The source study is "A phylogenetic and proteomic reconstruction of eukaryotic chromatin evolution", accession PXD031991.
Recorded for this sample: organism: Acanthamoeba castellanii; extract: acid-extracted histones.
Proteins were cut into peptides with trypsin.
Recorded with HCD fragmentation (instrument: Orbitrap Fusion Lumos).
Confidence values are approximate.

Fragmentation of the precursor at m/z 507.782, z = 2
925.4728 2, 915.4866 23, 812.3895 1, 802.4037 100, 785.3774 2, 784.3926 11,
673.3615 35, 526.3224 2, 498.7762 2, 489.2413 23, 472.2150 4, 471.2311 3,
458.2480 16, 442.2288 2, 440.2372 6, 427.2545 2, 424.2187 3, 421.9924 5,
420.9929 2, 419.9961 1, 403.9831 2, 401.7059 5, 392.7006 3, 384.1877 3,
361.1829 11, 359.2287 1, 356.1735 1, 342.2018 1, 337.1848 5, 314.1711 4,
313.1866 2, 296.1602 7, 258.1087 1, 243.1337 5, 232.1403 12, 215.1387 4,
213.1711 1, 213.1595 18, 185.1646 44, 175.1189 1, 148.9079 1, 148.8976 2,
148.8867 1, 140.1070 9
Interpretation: VLEK(+56.03)QEGR
Est. probability: 90%
Modifications: propionylation on K4
Chemical formula: C43H75N13O15
Calculated monoisotopic mass: 1013.5506 Da
Explained intensity: 90%
Backbone bonds with an ion: 7 of 7
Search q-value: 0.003
Protein match: Prefoldin subunit beta (pfdB, A0A060HM00)
Location: 63-70
Peak labels:
802.4037: y6
185.1646: a2
673.3615: y5
489.2413: y4
915.4866: y7
213.1595: b2
458.2480: y7++
232.1403: y2
784.3926: y6-H2O
361.1829: y3
296.1602: int EK(+56.03)-H2O
337.1848: y5++
243.1337: int LE
401.7059: y6++
472.2150: y4-NH3
215.1387: int LE-CO
314.1711: int EK(+56.03)
392.7006: y6-H2O++
424.2187: int EK(+56.03)Q-H2O
471.2311: y4-H2O
785.3774: y6-NH3
313.1866: int K(+56.03)Q
427.2545: int LEK(+56.03)
526.3224: b4
498.7762: precursor-H2O++
442.2288: int EK(+56.03)Q
258.1087: int QE
342.2018: b3
175.1189: y1